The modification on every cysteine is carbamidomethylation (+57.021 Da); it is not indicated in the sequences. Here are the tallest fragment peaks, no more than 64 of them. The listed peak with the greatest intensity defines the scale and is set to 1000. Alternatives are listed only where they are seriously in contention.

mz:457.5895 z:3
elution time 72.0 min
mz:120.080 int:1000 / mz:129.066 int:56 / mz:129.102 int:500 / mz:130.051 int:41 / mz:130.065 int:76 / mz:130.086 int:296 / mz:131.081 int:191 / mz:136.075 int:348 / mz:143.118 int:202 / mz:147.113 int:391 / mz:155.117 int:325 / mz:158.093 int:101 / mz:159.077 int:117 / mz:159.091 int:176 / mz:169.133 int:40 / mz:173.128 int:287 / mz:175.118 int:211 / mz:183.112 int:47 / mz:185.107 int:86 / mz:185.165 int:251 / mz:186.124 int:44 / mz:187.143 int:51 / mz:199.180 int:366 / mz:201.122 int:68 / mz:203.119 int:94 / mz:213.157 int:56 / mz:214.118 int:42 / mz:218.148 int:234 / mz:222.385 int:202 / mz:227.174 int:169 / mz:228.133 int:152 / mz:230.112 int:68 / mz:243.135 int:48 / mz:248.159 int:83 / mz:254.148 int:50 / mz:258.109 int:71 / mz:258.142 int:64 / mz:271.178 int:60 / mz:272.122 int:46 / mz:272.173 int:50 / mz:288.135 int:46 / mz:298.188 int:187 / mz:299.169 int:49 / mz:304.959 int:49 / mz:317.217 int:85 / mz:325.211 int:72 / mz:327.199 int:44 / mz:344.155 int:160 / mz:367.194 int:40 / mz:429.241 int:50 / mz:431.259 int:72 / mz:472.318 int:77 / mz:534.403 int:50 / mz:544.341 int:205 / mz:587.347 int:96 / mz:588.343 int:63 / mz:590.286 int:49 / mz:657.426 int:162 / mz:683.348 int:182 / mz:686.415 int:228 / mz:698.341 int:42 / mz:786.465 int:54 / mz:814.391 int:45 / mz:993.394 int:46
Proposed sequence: SAQGIQELLNVAK
P(correct): 99%
Could also be: n/a
Modified residues: none
Theoretical neutral mass: 1369.7565 Da
Precursor mass error: -7.2 ppm
Explained intensity: 29%
Bonds covered: 9 of 12
From protein: Ectonucleoside triphosphate diphosphohydrolase 6 (Entpd6, Q3U0P5)
Organism: Mus musculus
Order taken from the database: S1-A2, Q3-G4, I5-Q6
Fragment assignments:
129.102: y1-H2O
147.113: y1
130.086: y1-NH3
218.148: y2
544.341: y5
131.081: a2
657.426: y6
344.155: b4
159.077: b2
317.217: y3
431.259: y4
201.122: y2-NH3
786.465: y7
299.169: internal-QGI
327.199: internal-LNV

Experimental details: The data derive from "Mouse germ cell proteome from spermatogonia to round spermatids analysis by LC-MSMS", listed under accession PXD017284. Biological source: Mus musculus. Cleavage enzyme: trypsin. The instrument in this experiment was Q Exactive HF; ions were fragmented by HCD.